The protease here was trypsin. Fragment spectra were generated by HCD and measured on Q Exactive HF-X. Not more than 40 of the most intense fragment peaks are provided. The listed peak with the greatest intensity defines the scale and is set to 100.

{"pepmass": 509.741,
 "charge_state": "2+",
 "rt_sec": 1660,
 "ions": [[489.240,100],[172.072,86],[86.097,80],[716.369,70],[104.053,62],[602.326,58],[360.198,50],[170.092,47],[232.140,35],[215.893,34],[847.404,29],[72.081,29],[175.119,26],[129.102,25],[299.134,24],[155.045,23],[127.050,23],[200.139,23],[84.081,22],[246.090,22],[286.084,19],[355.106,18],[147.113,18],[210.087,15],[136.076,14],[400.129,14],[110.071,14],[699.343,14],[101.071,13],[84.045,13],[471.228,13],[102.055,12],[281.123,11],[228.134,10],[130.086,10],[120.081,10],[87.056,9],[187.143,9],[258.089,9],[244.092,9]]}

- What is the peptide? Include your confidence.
  GNMNIEQGR
Probability: 0.99
Other contenders: none

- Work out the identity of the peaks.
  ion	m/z
y4	489.240
b2	172.072
imm. L/I	86.097
y6	716.369
imm. M	104.053
y5	602.326
y3	360.198
y2	232.140
y7	847.404
y1	175.119
b2-NH3	155.045
int NI-CO	200.139
int NM	246.090
b3-NH3	286.084
b4-NH3	400.129
y6-NH3	699.343
imm. Q	101.071
imm. E-H2O	84.045
y4-H2O	471.228
imm. E	102.055
int NI	228.134
imm. N	87.056

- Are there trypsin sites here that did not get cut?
  No.

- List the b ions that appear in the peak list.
  b2.

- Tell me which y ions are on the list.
  y1, y2, y3, y4, y5, y6 and y7.